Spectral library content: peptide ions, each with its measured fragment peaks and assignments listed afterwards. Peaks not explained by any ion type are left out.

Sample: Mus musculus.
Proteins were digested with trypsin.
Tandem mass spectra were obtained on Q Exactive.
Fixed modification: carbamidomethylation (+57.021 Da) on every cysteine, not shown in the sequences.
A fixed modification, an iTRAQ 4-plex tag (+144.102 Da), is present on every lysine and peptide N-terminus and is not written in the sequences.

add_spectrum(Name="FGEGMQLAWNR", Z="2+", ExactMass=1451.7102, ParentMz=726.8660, ions=[(175.119, 100, "y1"), (145.109, 96, "cleaved tag"), (546.282, 62, "y4"), (1161.548, 48, "y10"), (475.244, 44, "y3"), (120.081, 44, "imm. F"), (975.482, 39, "y8"), (794.362, 32, "b6"), (659.367, 28, "y5"), (159.091, 27, "imm. W"), (158.092, 26, "y1-NH3"), (244.093, 20, "internal GEG"), (101.071, 20, "imm. Q"), (535.261, 17, "b4"), (918.456, 17, "y7"), (292.176, 16, "b1"), (478.240, 14, "b3"), (450.245, 14, "a3")])
Confidence: 90%

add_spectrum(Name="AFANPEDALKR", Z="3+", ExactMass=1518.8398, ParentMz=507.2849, ions=[(316.222, 100, "y4 2+"), (548.295, 97, "b4"), (486.783, 82, "y7 2+"), (972.560, 60, "y7"), (175.119, 58, "y1"), (120.081, 46, "imm. F"), (631.437, 44, "y4"), (145.108, 42, "cleaved tag"), (434.252, 40, "b3"), (746.464, 40, "y5"), (219.113, 35, "internal FA"), (191.118, 33, "internal FA-CO"), (373.735, 24, "y5 2+"), (216.145, 23, "b1"), (363.215, 23, "b2"), (188.151, 19, "a1"), (652.858, 18, "y10 2+"), (543.805, 16, "y8 2+"), (342.129, 16, "internal PED"), (875.508, 13, "y6"), (729.438, 12, "y5-NH3"), (579.324, 12, "y9 2+"), (1157.633, 11, "y9"), (1086.603, 9, "y8"), (889.422, 9, "b7"), (520.300, 9, "a4"), (158.092, 9, "y1-NH3"), (227.102, 9, "internal PE"), (560.399, 8, "y3"), (430.289, 8, "y2-NH3"), (535.292, 8, "y8-NH3 2+"), (406.258, 8, "a3"), (447.316, 8, "y2")])
Confidence: 99%

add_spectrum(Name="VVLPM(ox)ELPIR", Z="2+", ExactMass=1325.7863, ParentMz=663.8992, ions=[(807.473, 100, "y7-CH4SO"), (343.246, 43, "b2"), (1019.626, 38, "y9-CH4SO"), (145.108, 35, "cleaved tag"), (244.178, 35, "b1"), (920.557, 28, "y8-CH4SO"), (498.340, 26, "y4"), (175.119, 23, "y1"), (456.330, 21, "b3"), (368.229, 17, "y3-NH3"), (871.471, 14, "y7"), (216.182, 14, "a1"), (385.255, 9, "y3"), (631.902, 9, "p-CH4SO 2+"), (428.335, 9, "a3"), (627.384, 6, "y5"), (315.251, 6, "a2"), (710.425, 5, "y6-CH4SO"), (1083.624, 5, "y9"), (984.551, 4, "y8"), (487.223, 4, "internal LPM(ox)E"), (374.138, 3, "internal PM(ox)E"), (436.240, 3, "y7 2+"), (158.092, 3, "y1-NH3"), (481.314, 3, "y4-NH3")])
Confidence: 99%